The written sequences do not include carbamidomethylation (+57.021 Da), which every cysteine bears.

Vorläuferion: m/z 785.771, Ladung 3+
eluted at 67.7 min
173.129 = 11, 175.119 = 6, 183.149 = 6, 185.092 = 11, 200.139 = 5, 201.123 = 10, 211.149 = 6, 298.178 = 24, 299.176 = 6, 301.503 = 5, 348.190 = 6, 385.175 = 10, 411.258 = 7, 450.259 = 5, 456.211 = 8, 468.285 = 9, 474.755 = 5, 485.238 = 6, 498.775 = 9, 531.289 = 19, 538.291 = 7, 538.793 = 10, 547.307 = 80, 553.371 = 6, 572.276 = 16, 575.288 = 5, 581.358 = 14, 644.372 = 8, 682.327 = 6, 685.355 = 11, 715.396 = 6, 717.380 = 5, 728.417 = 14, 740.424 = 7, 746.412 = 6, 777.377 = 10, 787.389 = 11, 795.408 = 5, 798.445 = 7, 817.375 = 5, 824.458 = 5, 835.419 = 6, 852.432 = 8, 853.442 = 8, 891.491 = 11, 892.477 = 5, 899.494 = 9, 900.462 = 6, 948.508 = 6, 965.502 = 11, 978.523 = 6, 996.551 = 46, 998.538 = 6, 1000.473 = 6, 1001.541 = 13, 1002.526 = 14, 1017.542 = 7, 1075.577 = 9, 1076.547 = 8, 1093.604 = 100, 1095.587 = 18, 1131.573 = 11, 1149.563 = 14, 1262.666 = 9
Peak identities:
ion	m/z
int. IS-CO	173.13
b2	185.09
int. IS	201.12
b3	298.18
y3	348.19
b4	411.26
y8²⁺	450.26
b5	468.29
y4	485.24
y9²⁺	498.78
y10-H2O²⁺	538.29
y10-NH3²⁺	538.79
y10²⁺	547.31
a6	553.37
y5	572.28
b6	581.36
y6	685.36
y7	798.45
b8	891.49
y8	899.49
b9	948.51
y9-H2O	978.52
y9	996.55
b10-H2O	1017.54
y10-H2O	1075.58
y10	1093.60
b11-H2O	1131.57
b12	1262.67
Best hit: SPLLGIFYGSNLPPTIISHSNK
Certainty: confident
PTMs: none | Intensity explained: 61% | Bond coverage: 15 of 21 | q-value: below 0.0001 | Neutral mass: 2354.291 Da | Order not fixed by the main ion series: S1-P2, F7-Y8, S10-L12, S20-K22

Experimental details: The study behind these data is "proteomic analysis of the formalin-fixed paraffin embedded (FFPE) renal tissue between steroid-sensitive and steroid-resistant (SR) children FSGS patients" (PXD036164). This one is from Homo sapiens. Conditions of this sample: material: kidney biopsy, formalin-fixed paraffin-embedded; clinical group: focal segmental glomerulosclerosis (children). Enzyme used for proteolysis: trypsin. Precursors were fragmented using HCD; instrument: Q Exactive HF.